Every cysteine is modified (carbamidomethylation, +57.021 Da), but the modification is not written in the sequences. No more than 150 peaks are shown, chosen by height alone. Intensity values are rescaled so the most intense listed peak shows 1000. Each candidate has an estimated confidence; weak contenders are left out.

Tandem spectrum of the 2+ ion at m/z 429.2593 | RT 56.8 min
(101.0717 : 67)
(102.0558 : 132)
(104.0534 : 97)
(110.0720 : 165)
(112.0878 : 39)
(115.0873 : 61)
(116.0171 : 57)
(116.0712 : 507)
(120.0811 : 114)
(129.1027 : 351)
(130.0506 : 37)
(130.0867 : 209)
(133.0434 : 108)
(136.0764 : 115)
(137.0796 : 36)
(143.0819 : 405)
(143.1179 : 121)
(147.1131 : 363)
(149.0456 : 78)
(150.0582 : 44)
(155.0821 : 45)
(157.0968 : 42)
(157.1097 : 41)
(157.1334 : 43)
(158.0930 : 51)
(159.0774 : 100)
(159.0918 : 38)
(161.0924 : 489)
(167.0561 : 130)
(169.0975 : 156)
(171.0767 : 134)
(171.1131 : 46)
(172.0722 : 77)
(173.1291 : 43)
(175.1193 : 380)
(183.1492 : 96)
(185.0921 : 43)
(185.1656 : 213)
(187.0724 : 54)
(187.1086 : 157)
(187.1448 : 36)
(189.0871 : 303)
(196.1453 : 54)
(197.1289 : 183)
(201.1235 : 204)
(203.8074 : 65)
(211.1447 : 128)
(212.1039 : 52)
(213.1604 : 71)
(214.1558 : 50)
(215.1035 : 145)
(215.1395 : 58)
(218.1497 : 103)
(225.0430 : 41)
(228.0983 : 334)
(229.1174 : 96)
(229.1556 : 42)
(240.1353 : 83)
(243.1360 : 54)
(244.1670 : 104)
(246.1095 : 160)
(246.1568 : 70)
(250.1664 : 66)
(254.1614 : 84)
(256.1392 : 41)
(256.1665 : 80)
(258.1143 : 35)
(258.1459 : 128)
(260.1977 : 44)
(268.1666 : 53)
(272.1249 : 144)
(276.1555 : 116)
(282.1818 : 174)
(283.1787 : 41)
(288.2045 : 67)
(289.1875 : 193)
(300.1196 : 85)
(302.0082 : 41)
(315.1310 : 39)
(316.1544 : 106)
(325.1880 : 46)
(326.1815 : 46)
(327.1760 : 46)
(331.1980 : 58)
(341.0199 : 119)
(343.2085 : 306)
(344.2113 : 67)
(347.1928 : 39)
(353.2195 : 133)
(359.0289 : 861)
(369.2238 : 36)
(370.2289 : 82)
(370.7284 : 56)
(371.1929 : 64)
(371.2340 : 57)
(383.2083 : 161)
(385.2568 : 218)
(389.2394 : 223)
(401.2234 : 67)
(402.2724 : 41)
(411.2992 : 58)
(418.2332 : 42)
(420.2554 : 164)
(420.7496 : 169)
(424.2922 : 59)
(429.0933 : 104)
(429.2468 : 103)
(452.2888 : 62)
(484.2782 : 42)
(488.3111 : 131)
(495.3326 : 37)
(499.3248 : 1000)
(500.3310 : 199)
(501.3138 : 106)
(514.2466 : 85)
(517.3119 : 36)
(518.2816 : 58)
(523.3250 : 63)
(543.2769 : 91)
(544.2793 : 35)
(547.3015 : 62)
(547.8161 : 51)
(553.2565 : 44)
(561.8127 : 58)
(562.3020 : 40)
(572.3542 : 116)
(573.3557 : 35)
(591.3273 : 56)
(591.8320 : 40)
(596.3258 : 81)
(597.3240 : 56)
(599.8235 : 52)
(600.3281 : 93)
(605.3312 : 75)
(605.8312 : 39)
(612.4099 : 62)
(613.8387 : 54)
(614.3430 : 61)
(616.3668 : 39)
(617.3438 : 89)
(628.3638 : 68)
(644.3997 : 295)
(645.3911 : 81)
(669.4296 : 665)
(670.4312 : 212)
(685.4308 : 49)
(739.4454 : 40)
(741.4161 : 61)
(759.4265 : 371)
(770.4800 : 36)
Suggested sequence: STGLPLAAK
Confidence: confident
Mods: none
Monoisotopic mass: 856.5018 Da
Share of listed intensity explained: 33%
Protein match: Myosin light chain kinase 3 (MYLK3, Q32MK0)
Neutral mass: 856.504 Da
Marked peaks: 129.1027 is y1-H2O, 130.0867 is y1-NH3, 147.1131 is y1, 161.0924 is a2, 171.0767 is b2-H2O, 189.0871 is b2, 201.1235 is y2-NH3, 218.1497 is y2, 228.0983 is b3-H2O, 246.1095 is b3, 250.1664 is y5²⁺, 256.1665 is LAA internal, 268.1666 is GLP internal, 282.1818 is PLA internal, 289.1875 is y3, 353.2195 is PLAA internal, 402.2724 is y4, 420.2554 is parent-H2O²⁺, 420.7496 is parent-NH3²⁺, 499.3248 is y5, 500.3310 is y5 13C, 612.4099 is y6, 669.4296 is y7, 670.4312 is y7 13C, 770.4800 is y8

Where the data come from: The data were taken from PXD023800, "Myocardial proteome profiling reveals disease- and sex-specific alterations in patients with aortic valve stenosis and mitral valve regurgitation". Sample: Homo sapiens. Left ventricular myocardial biopsies from patients with aortic valve stenosis, mitral valve regurgitation and healthy donor hearts were profiled by label-free proteomics to find disease- and sex-specific protein changes. Individual samples were measured on an Orbitrap Fusion, and a pooled reference peptide mix from all groups was measured on a Q Exactive HF-X. Peptides were produced with trypsin as the protease. Fragmentation technique: HCD.